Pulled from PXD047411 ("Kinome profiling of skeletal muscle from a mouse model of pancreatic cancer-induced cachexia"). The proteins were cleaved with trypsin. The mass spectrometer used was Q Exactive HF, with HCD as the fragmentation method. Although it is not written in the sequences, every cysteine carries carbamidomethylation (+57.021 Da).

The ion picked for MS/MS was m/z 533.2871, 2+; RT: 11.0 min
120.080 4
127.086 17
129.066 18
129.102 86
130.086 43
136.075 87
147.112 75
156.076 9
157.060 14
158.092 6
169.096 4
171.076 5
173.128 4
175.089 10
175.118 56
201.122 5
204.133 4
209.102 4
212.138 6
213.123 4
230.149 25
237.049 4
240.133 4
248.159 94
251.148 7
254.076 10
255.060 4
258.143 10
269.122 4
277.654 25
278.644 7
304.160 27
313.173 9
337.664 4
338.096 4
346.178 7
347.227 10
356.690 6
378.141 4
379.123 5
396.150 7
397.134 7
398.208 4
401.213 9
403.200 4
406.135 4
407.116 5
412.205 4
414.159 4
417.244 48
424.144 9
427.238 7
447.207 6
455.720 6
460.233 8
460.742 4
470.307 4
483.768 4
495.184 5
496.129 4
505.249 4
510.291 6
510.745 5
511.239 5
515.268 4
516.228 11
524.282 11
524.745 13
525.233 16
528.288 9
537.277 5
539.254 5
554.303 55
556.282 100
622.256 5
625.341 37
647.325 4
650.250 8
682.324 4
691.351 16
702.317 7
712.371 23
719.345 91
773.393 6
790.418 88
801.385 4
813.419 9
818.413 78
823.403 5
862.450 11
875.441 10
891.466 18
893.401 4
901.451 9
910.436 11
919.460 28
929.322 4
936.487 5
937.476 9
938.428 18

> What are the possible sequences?
1. RVGNEYVTK [99%]

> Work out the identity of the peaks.
y1 = 147.11, y2 = 248.16, y3 = 347.23, y4 = 510.29, b4 = 427.24, b5 = 556.28, b5++ = 278.64, b6 = 719.35, b7 = 818.41, b8 = 919.46, b8++ = 460.23, y1-H2O = 129.10, y1-NH3 = 130.09, y2-H2O = 230.15, b5-NH3 = 539.25, b6-NH3 = 702.32, b7-NH3 = 801.39, b8-H2O = 901.45, a5 = 528.29, a6 = 691.35, a7 = 790.42, a8 = 891.47, prec-H2O++ = 524.28, internal-VT-CO = 173.13, internal-VT = 201.12, imm(Y) = 136.08

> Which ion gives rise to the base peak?
The peak at m/z 556.282 is assigned to b5, which represents the first 5 residues (RVGNE), charge 1+.

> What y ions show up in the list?
y1, y2, y3 and y4.

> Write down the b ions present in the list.
b4, b5, b6, b7 and b8.

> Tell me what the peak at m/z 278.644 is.
That's b5++ at m/z 278.644, in other words the first 5 residues (RVGNE), charge 2+.